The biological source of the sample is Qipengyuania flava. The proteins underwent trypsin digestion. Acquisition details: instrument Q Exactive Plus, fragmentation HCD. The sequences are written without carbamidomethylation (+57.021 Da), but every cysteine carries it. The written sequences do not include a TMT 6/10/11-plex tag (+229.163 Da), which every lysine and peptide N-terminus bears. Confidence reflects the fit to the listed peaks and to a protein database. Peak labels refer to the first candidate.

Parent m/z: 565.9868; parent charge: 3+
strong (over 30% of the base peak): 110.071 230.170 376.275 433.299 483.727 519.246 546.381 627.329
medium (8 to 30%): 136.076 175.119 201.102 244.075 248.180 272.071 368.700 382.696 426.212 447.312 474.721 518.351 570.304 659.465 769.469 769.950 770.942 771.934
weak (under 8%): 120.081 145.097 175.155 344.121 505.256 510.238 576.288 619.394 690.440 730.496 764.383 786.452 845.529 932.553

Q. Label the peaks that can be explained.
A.
ion	m/z
b7²⁺	483.727
y2	433.299
immonium H	110.071
y3	546.381
b8²⁺	519.246
cleaved tag	230.170
y1	376.275
b4	627.329
b7-H2O²⁺	474.721
b5²⁺	382.696
b3	570.304
y4	659.465
b6²⁺	426.212
y5	730.496
b5	764.383
y7	932.553
b8-H2O²⁺	510.238
y6	845.529

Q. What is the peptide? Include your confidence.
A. PQDGHSDALLGK 99%

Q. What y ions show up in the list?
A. y1, y2, y3, y4, y5, y6 and y7.

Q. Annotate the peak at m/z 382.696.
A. The peak at m/z 382.696 comes from b5²⁺, that is, the first 5 residues (PQDGH), charge 2+.

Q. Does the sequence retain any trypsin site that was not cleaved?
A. No.